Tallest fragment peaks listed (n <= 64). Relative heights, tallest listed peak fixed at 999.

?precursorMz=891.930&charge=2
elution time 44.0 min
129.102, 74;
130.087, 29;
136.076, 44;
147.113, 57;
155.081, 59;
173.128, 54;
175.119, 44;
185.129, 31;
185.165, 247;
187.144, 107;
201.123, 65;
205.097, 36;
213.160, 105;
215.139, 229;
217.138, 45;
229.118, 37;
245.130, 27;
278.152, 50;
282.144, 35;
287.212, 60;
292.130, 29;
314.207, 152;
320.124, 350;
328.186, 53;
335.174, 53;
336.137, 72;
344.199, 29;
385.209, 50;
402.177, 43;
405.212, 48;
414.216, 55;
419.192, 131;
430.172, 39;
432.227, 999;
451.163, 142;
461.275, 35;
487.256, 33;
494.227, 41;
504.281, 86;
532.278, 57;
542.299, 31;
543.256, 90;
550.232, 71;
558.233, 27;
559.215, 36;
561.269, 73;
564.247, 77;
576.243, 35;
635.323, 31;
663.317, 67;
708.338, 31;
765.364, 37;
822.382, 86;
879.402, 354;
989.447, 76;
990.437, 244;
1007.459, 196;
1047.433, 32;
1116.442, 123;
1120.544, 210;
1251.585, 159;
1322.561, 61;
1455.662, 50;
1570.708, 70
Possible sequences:
1. VIGN(+0.98)FMIQGGGFEPGMK (95%)
Modifications: deamidation on N4; Molecular formula: C80H123N19O23S2; Calculated monoisotopic mass: 1781.8481 Da; Explained intensity: 68%; Backbone bonds with an ion: 14 of 16; Observed mass: 1781.845 Da
Peaks accounted for: 432.227 -> y4; 879.402 -> y9; 320.124 -> int GN(+0.98)F; 185.165 -> a2; 990.437 -> y10-NH3; 1120.544 -> y11; 1007.459 -> y10; 1251.585 -> y12; 451.163 -> int GN(+0.98)FM; 213.160 -> b2; 543.256 -> y5-H2O; 822.382 -> y8; 504.281 -> a5; 989.447 -> y10-H2O; 129.102 -> y1-H2O; 561.269 -> y5; 1570.708 -> y15; 663.317 -> b6; 155.081 -> int PG; 532.278 -> b5; 147.113 -> y1; 414.216 -> y4-H2O; 335.174 -> y3; 385.209 -> b4; 278.152 -> y2; 217.138 -> int MI-CO; 765.364 -> y7; 205.097 -> int GF; 635.323 -> a6; 708.338 -> y6; 130.087 -> y1-NH3; 245.130 -> int MI

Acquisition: The sample was digested using trypsin. Run on Q Exactive.